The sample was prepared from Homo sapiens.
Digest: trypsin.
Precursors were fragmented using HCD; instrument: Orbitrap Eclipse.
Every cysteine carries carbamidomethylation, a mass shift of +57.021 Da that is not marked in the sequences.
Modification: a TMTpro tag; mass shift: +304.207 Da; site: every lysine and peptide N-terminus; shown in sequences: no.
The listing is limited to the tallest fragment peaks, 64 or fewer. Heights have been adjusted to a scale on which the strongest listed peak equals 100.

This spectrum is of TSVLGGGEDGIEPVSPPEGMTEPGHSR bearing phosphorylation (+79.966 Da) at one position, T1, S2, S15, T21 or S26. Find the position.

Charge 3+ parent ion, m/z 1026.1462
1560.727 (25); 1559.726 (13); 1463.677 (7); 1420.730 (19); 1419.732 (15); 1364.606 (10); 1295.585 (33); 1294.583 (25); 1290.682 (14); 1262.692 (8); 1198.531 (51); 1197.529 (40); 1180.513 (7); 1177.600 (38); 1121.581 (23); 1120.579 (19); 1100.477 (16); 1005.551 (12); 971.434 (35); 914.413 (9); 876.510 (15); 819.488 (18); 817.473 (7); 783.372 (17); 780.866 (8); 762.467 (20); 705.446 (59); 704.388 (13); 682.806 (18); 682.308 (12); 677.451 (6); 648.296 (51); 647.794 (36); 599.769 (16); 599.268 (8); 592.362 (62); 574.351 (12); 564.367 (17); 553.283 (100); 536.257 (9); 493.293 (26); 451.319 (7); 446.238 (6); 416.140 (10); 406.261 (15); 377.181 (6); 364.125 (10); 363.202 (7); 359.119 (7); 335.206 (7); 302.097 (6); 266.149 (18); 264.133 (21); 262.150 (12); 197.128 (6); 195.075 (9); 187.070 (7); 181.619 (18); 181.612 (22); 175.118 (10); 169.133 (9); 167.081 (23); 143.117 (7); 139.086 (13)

S15 is the site: TSVLGGGEDGIEPVS[Phospho]PPEGMTEPGHSR. The modification must be on S15, not on T21, to fit y12 2+ at 647.794, y9 at 971.434 and y11 at 1197.529. A fit to y5 at 553.283, y12 2+ at 647.794 and y11 at 1197.529 is obtained with S15 and not with S26. S15 accounts for b3 at 592.362, b4 at 705.446 and b10 at 1177.600, which S2 cannot do.

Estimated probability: 0.99
Assignments: 553.283 y5; 592.362 b3; 705.446 b4; 648.296 y12 2+ M+1; 1198.531 y11 M+1; 1197.529 y11; 1177.600 b10; 647.794 y12 2+; 971.434 y9; 1295.585 y12 M+1; 493.293 b2; 1294.583 y12; 1121.581 b9 M+1; 762.467 b5; 1420.730 b12 M+1; 1120.579 b9; 682.806 y13-H3PO4 2+ M+1; 819.488 b6; 564.367 a3; 783.372 y7; 1100.477 y10; 406.261 b1; 1419.732 b12; 876.510 b7; 1290.682 b11; 1559.726 y15-H3PO4; 1005.551 b8; 262.150 y2; 682.308 y13-H3PO4 2+; 574.351 b3-H2O; 364.125 int PVS[Phospho]; 175.118 y1; 536.257 y5-NH3; 914.413 y8; 169.133 int PV-CO; 599.268 y11 2+; 1262.692 a11; 359.119 int GGED; 187.070 int GE; 1180.513 y11-NH3; 677.451 a4; 197.128 int PV; 302.097 int GED